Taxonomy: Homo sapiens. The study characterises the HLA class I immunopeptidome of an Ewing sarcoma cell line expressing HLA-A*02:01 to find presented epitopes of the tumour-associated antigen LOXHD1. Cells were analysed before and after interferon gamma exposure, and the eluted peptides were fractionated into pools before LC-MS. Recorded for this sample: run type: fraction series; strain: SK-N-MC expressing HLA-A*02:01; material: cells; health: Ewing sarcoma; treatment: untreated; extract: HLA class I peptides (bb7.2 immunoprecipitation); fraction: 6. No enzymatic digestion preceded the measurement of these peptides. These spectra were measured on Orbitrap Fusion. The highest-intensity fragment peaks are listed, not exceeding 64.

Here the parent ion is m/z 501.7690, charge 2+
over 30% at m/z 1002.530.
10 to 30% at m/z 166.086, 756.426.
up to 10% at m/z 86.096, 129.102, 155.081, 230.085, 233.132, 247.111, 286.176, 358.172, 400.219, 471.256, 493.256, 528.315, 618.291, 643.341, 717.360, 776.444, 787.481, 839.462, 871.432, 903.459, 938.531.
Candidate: VM[Oxidation]IDKNPGI
Match confidence: 0.99
Bond coverage: 7 of 8 | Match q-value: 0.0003 | Source protein: tRNA (guanine(37)-N(1))-methyltransferase (TRMT5, Q32P41) | Organism: Homo sapiens | Observed mass: 1001.523 Da | Residues the ladder does not order: P7-G8
Fragment matches: 86.096 [Imm-L/I], 247.111 [b2], 286.176 [y3], 358.172 [int(DKN)], 400.219 [y4], 471.256 [int(IDKN)], 493.256 [precursor-17^2], 528.315 [y5], 643.341 [y6], 717.360 [b6], 756.426 [y7], 839.462 [y8-64], 871.432 [b8], 903.459 [y8], 1002.530 [precursor]